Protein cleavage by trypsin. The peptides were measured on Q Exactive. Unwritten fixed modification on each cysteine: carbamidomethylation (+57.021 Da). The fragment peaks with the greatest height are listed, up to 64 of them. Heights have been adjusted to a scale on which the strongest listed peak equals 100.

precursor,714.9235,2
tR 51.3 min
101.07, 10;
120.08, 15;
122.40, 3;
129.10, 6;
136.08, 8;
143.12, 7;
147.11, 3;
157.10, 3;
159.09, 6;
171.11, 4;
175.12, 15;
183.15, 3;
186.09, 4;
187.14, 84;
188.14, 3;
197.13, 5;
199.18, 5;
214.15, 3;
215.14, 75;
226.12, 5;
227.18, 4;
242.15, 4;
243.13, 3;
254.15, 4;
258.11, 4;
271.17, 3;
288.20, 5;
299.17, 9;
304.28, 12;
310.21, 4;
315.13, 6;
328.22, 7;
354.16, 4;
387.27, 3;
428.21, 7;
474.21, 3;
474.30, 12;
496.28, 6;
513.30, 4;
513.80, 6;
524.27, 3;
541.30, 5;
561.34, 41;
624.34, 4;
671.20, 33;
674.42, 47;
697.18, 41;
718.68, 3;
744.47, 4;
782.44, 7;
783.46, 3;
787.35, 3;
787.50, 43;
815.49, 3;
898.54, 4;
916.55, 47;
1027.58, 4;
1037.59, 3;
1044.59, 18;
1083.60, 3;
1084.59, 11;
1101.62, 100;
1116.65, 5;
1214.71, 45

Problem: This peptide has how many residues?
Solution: The peptide has 13 residues.

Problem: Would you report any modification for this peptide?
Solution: No, there is none to report.

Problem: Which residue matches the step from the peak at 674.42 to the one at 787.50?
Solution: Taking the difference yields 113.08, in agreement with leucine or isoleucine (L/I), residue mass 113.08.

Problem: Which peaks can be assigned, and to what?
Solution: 175.12 (y1), 288.20 (y2), 387.27 (y3), 474.30 (y4), 561.34 (y5), 674.42 (y6), 787.50 (y7), 916.55 (y8), 1044.59 (y9), 1101.62 (y10), 1214.71 (y11), 215.14 (b2), 328.22 (b3), 513.30 (b5), 271.17 (y2-17), 898.54 (y8-18), 1027.58 (y9-17), 513.80 (y9-18(2+)), 1083.60 (y10-18), 1084.59 (y10-17), 197.13 (b2-18), 310.21 (b3-18), 496.28 (b5-17), 624.34 (b6-18), 187.14 (a2), 143.12 (int. LG-28), 171.11 (int. LG), 186.09 (int. GQ), 199.18 (int. LL-28), 227.18 (int. LL), 243.13 (int. EL), 258.11 (int. QE), 299.17 (int. LGQ), 315.13 (int. GQE), 428.21 (int. LGQE), 101.07 (imm(Q))

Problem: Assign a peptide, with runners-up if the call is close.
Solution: TLLGQELLSSVIR
Reliability: almost certain

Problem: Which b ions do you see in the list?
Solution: b2, b3 and b5.

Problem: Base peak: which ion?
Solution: That's y10 at m/z 1101.62, in other words the last 10 residues (GQELLSSVIR), charge 1+.